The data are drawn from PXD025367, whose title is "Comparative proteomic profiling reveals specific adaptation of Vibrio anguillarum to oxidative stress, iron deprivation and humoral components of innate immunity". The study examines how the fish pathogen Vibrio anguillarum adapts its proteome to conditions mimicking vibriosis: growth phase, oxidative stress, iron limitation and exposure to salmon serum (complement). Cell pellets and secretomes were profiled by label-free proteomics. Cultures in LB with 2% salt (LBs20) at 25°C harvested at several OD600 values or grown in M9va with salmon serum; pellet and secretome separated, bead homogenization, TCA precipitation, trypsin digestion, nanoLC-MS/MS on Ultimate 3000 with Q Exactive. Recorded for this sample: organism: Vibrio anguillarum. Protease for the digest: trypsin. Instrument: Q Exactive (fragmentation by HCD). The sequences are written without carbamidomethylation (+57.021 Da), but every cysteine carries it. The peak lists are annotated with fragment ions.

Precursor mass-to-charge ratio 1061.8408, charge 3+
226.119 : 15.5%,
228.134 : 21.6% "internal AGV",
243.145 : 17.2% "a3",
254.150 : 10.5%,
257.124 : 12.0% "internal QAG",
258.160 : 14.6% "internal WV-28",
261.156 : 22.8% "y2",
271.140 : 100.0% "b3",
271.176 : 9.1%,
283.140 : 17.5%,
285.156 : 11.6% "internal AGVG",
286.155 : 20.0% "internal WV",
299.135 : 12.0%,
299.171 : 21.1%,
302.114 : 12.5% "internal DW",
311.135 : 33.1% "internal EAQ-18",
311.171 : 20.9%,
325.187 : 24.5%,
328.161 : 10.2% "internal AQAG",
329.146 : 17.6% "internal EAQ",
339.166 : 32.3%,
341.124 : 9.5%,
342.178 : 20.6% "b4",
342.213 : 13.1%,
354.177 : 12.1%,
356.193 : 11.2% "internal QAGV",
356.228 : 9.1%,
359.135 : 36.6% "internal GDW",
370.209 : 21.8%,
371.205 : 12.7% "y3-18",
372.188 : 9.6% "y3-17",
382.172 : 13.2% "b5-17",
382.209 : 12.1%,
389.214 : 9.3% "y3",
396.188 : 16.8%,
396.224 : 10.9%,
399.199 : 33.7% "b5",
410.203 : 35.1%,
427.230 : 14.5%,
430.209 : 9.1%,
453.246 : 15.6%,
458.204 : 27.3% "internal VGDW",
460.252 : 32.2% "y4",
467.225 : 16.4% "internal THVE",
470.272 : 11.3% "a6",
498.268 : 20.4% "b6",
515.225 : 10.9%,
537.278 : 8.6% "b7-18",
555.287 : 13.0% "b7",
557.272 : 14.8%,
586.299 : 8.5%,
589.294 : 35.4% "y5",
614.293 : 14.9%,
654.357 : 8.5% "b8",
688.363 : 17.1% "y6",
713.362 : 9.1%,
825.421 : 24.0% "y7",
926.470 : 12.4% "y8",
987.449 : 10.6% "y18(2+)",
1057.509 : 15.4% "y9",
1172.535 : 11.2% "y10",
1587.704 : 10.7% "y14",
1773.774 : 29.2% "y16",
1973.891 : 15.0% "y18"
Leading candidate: AAQAGVGVGDWVVSIGETNAEDMTHVEAQNK
How sure: 99%
Chemical formula: C134H211N39O49S
Precursor neutral mass: 3182.501 Da
Residues whose order the peaks leave open: A1-Q3, G9-V13, S14-I15, G16-E17, T18-E21, N30-K31